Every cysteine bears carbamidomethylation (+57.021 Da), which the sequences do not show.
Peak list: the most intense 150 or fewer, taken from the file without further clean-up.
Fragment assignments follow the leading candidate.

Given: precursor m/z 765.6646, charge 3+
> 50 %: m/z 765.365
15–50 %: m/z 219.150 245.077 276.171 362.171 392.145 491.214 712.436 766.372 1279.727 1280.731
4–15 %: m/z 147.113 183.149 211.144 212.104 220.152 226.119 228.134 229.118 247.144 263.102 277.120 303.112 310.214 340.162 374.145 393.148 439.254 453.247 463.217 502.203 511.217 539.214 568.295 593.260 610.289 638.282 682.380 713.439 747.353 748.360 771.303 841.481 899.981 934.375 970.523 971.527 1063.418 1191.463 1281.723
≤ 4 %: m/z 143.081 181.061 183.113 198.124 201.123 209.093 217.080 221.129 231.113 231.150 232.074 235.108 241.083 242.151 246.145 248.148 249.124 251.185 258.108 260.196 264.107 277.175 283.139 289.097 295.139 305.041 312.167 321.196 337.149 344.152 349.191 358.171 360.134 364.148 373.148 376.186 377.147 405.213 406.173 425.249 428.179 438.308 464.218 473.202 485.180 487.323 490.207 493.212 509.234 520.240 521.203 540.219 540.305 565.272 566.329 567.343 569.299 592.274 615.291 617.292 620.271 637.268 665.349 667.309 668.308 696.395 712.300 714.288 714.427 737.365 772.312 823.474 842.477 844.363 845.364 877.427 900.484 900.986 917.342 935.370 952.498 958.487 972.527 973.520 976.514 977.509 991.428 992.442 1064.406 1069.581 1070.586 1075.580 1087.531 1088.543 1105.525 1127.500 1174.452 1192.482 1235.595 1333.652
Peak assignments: -
Best hit: unassigned
Neutral mass: 2293.972 Da

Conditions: Organisms in this study: Homo sapiens and Mus musculus. Recorded for this sample: clinical group: no history of neurological disease; material: cerebrospinal fluid. Enzymatic digestion was performed using trypsin. Recorded with HCD fragmentation (instrument: Q Exactive).